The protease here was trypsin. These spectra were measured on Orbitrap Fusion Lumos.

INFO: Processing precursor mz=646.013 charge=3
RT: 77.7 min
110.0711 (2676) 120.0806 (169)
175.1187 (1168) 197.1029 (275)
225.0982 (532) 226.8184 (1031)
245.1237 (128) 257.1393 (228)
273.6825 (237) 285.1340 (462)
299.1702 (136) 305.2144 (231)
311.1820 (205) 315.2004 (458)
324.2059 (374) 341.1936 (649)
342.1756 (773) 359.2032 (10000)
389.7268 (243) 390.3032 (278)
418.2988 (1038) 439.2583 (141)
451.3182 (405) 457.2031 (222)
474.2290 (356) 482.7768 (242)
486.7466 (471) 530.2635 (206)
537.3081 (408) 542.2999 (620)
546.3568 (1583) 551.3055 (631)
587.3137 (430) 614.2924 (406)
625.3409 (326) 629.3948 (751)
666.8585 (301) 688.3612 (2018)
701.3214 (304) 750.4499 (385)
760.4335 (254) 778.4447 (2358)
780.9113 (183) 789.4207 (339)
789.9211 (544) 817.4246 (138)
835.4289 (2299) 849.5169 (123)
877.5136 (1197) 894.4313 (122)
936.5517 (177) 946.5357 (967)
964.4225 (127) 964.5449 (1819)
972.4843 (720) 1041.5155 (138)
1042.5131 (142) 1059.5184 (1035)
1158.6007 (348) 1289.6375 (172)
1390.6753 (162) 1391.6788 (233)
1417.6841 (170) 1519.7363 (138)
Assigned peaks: 175.12 is y1 +R, 359.20 is y3 +PS, 474.23 is y4 +D, 587.31 is y5 +I, 688.36 is y6 +T, 835.43 is y7 +F, 972.48 is y8 +H, 486.75 is y8^2, 1059.52 is y9 +S, 530.26 is y9^2, 1289.64 is y11 +MV, 1390.68 is y12 +T, 418.30 is b1 +[TMTpro]-L, 546.36 is b2 +Q, 778.44 is b4 +TM, 877.51 is b5 +V, 964.54 is b6 +S, 551.31 is b7^2 +H, 789.42 is b11^2, 245.12 is y2-17, 341.19 is y3-18, 342.18 is y3-17, 457.20 is y4-17, 817.42 is y7-18, 1041.52 is y9-18, 629.39 is b3-18, 760.43 is b4-18, 946.54 is b6-18, 542.30 is b7-18^2, 780.91 is b11-17^2, 390.30 is a1, 750.45 is a4, 849.52 is a5, 936.55 is a6, 197.10 is int(SH-28), 225.10 is int(SH), 257.14 is int(HF-28), 285.13 is int(HF), 110.07 is imm. H, 120.08 is imm. F, 305.21 is intact tag, 789.92 is b11^2 M+1, 1042.51 is y9-18 M+1, 1391.68 is y12 M+1
Matches:
- [TMTpro]-LQTMVSHFTIDPSR	confident
Modifications: a TMTpro tag on the N-terminus | Calculated monoisotopic mass: 1935.0209 Da | Matched intensity: 87% | Bond coverage: 12 of 13 | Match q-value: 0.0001